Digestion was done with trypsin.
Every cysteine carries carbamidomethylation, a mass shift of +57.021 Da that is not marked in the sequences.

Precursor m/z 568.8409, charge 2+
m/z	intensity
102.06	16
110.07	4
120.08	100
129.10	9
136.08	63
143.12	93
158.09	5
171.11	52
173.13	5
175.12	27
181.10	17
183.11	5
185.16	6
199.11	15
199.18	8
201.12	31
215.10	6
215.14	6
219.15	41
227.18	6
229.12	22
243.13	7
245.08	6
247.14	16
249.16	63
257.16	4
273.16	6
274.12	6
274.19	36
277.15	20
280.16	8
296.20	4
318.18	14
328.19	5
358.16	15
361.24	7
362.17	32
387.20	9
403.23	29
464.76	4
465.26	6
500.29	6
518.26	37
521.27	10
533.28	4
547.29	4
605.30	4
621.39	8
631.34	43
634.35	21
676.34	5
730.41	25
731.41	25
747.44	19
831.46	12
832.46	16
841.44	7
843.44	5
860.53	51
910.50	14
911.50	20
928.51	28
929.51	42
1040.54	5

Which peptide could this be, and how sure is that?
#1 YILLLCLTK: confident

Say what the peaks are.
361.24 y3
521.27 y4
634.35 y5
747.44 y6
860.53 y7
277.15 b2
129.10 y1-H2O
730.41 y6-NH3
249.16 a2
387.20 internal LLC
500.29 internal LLLC
136.08 Imm-Y

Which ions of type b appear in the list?
b2.

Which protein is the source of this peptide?
Proton-coupled zinc antiporter SLC30A5 (Slc30a5, Q8R4H9), residues 30 to 38.

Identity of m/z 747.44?
m/z: 747.44 | Ion: y6 | Description: the last 6 residues (LLCLTK), charge 1+